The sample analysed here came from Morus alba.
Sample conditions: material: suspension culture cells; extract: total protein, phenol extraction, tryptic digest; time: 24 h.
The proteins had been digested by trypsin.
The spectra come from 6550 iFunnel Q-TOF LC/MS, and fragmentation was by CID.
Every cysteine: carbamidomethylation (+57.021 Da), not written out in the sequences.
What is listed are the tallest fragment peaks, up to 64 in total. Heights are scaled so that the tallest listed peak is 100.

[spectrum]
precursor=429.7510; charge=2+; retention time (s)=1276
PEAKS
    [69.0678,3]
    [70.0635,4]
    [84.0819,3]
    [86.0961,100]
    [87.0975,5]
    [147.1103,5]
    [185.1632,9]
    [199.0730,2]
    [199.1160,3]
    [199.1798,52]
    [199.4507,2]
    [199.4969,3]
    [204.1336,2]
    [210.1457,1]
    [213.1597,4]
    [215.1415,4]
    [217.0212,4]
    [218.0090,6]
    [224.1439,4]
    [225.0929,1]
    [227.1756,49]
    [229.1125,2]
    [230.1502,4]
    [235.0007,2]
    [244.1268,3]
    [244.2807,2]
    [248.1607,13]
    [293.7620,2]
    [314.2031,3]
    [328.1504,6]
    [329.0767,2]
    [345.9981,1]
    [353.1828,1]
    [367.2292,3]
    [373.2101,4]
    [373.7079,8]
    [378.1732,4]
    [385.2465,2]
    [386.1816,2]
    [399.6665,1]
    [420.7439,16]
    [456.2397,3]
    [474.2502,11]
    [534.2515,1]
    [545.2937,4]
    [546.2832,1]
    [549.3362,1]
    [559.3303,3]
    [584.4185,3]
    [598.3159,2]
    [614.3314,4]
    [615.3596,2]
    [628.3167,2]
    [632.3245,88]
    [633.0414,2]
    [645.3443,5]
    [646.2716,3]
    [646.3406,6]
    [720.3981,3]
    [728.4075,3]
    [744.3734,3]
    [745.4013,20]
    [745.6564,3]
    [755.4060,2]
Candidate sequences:
- ILSAPETK | very strong, 98%
Modified residues: none
Theoretical neutral mass: 857.4858 Da
Matched intensity: 75%
Bond coverage: 6 of 7
Observed mass: 857.487 Da
Order not shown by the fragments: P5-E6
What each peak is: 86.0961 (Imm-L/I), 632.3245 (y6), 199.1798 (a2), 227.1756 (b2), 745.4013 (y7), 420.7439 (parent-H2O++), 248.1607 (y2), 474.2502 (y4), 328.1504 (internal-PET), 147.1103 (y1), 70.0635 (Imm-P), 545.2937 (y5), 373.2101 (y7++), 230.1502 (y2-H2O), 314.2031 (b3), 367.2292 (b4-H2O), 84.0819 (Imm-K-NH3), 456.2397 (y4-H2O), 385.2465 (b4)